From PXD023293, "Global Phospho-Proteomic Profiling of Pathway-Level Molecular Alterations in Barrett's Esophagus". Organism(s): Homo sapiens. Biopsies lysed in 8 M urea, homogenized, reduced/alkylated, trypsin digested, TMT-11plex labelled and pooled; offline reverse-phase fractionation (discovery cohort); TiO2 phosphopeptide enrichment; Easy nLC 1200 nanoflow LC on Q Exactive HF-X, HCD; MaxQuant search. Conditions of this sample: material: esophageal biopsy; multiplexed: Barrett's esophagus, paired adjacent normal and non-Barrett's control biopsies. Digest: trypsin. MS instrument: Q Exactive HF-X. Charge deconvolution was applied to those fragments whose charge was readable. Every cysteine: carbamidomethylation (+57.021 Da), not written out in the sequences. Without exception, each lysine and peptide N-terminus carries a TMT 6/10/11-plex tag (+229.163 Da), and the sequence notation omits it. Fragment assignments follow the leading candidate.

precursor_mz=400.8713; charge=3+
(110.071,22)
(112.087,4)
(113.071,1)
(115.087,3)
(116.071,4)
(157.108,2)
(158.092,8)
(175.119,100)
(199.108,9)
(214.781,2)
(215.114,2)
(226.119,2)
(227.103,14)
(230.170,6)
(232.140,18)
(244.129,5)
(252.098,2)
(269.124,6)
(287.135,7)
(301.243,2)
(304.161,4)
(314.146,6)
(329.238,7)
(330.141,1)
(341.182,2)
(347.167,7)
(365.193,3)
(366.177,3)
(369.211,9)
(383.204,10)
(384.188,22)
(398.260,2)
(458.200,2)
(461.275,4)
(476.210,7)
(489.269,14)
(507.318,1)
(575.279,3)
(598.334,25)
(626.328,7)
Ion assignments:
y(1) 175.119
y(2) 232.140
y(3) 347.167
y(4) 476.210
y(5) 575.279
b(1) 329.238
b(2) 489.269
b(3) 626.328
y(1)-H2O 157.108
y(1)-NH3 158.092
y(2)-NH3 215.114
y(3)-NH3 330.141
y(4)-H2O 458.200
a(1) 301.243
a(2) 461.275
a(3) 598.334
int(HVE) 366.177
immonium H 110.071
immonium R-NH3 112.087
cleaved tag 230.170
Match: VCHVEN(deam)GR
P(correct): 99%
Other contenders: -
Theoretical neutral mass: 1199.5920 Da | Precursor error: +0.1 ppm | Share of listed intensity explained: 68% | Backbone bonds with an ion: 7 of 7 | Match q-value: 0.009 | Protein match: Muscleblind-like protein 3 (MBNL3, Q9NUK0) | Location: 43-50 | Protein's organism: Homo sapiens | Order not fixed by the main ion series: none